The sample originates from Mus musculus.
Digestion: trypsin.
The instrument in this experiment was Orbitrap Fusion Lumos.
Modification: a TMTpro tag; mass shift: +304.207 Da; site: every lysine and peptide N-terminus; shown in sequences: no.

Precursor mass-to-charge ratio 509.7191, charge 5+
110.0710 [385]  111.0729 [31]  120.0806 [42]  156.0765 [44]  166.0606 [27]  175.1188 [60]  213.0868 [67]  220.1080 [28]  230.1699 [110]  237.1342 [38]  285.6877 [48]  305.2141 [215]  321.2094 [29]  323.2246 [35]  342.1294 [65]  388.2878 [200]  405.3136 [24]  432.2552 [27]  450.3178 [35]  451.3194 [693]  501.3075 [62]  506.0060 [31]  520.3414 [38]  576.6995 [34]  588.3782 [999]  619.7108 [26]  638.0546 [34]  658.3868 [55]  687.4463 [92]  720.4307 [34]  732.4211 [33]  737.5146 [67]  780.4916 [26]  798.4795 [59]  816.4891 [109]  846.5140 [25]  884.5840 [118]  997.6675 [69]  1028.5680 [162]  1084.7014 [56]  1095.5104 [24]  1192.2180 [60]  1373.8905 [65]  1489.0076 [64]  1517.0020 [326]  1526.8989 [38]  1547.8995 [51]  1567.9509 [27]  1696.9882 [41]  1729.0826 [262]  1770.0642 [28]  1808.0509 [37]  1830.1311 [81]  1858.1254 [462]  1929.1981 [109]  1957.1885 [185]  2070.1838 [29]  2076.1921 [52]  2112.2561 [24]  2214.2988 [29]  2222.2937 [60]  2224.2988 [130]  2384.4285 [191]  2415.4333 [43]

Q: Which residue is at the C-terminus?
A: Lysine (K)

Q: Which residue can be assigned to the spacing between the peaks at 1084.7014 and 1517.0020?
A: The distance between the peaks is 432.3006, which fits the residue mass of lysine (K) with a TMTpro tag, 432.3021.

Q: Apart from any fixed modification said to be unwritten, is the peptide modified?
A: Yes, the peptide has deamidation on N7.

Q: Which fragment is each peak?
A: 451.32 -> y1, 588.38 -> y2, 687.45 -> y3, 816.49 -> y4, 1028.57 -> y6, 1547.90 -> y8, 1808.05 -> y10, 737.51 -> b1, 884.58 -> b2, 997.67 -> b3, 1084.70 -> b4, 1517.00 -> b5, 1729.08 -> b7, 1858.13 -> b8, 1957.19 -> b9, 798.48 -> y4-H2O, 1489.01 -> a5, 1830.13 -> a8, 1929.20 -> a9, 213.09 -> int. PN[+0.9840], 237.13 -> int. VH, 342.13 -> int. PN[+0.9840]E, 520.34 -> int. SK, 732.42 -> int. SKPN[+0.9840], 780.49 -> int. FISK, 110.07 -> H immonium, 120.08 -> F immonium, 305.21 -> whole tag, 111.07 -> H immonium M+1

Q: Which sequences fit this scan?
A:
1. KFISKPN[+0.9840]EVHK, probability 98%